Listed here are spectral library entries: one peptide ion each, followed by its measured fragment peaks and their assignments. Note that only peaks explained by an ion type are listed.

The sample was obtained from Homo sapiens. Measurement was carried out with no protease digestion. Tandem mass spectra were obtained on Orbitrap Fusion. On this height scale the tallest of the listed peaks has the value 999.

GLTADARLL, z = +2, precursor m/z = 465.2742
86.0961 305 [Imm-L/I]
132.1018 33 [y1]
143.1177 399 [a2]
145.0970 100 [int(TA-CO)]
155.0815 20 [int(TA-H2O)]
159.0765 22 [int(AD-CO)]
171.1127 162 [b2]
173.0921 59 [int(TA)]
187.0713 37 [int(AD)]
245.1860 25 [y2]
254.1503 60 [b3-H2O]
272.1606 97 [b3]
288.1195 33 [int(TAD)]
325.1871 52 [b4-H2O]
343.1730 17 [int(DAR)]
384.2610 18 [y3-NH3]
401.2875 40 [y3]
472.3244 457 [y4]
587.3521 637 [y5]
658.3882 429 [y6]
685.3633 41 [b7]
741.4241 73 [y7-H2O]
759.4349 999 [y7]
798.4462 90 [b8]
854.5088 28 [y8-H2O]
929.5410 206 [precursor]
Estimated confidence: 99%

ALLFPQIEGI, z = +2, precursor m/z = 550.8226
84.0441 44 [Imm-E-H2O]
86.0962 552 [Imm-L/I]
101.0707 39 [Imm-Q]
102.0551 40 [Imm-E]
120.0807 61 [Imm-F]
132.1018 170 [y1]
157.1336 179 [a2]
185.1288 304 [b2]
189.1235 277 [y2]
226.1190 363 [int(PQ)]
243.1342 50 [int(IE)]
298.2129 402 [b3]
300.1558 80 [y3-H2O]
318.1665 75 [y3]
339.2029 146 [int(PQI)]
417.2868 139 [a4]
431.2505 83 [y4]
445.2813 339 [b4]
468.2455 139 [int(PQIE)]
486.2712 30 [int(LFPQ)]
525.2674 34 [int(PQIEG)]
638.3525 29 [y6-H2O]
656.3619 999 [y6]
670.3920 142 [b6]
783.4757 190 [b7]
803.4287 141 [y7]
912.5194 290 [b8]
916.5126 45 [y8]
969.5366 201 [b9]
Estimated confidence: 99%

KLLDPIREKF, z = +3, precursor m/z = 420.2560
120.0804 70 [Imm-F]
166.0858 16 [y1]
367.2450 10 [int(PIR)]
453.2711 14 [b4-NH3]
470.2975 44 [b4]
527.3304 10 [int(IREK)]
562.2994 11 [y4-NH3]
579.3252 20 [y4]
624.3831 75 [int(PIREK)]
692.4089 29 [y5]
772.4351 10 [y6-NH3]
789.4606 350 [y6]
904.4896 46 [y7]
1017.5747 42 [y8]
1093.6716 17 [b9]
1130.6572 73 [y9]
1258.7524 999 [precursor]
Estimated confidence: 99%